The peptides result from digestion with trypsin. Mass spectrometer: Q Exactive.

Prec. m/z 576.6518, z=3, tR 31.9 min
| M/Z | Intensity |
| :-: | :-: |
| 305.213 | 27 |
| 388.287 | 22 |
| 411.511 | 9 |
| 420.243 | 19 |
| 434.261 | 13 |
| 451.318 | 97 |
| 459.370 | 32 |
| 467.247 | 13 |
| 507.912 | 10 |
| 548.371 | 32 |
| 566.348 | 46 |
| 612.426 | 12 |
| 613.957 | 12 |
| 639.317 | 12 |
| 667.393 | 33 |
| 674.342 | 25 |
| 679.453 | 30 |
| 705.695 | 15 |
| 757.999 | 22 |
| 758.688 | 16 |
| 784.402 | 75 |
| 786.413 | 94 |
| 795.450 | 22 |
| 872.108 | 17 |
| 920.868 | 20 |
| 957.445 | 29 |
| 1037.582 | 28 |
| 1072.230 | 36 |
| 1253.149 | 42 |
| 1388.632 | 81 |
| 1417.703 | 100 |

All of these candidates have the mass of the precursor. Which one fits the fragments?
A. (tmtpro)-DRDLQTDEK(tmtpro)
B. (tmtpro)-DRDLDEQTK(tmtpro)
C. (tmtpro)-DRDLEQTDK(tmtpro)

C fits best.

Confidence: 99%
Annotation:
- cleaved tag, 305.21
- b1, 420.24
- y1, 451.32
- b5^2, 467.25
- y2, 566.35
- b8^2, 639.32
- y3, 667.39
- b3-NH3, 674.34
- y4, 795.45
- y6, 1037.58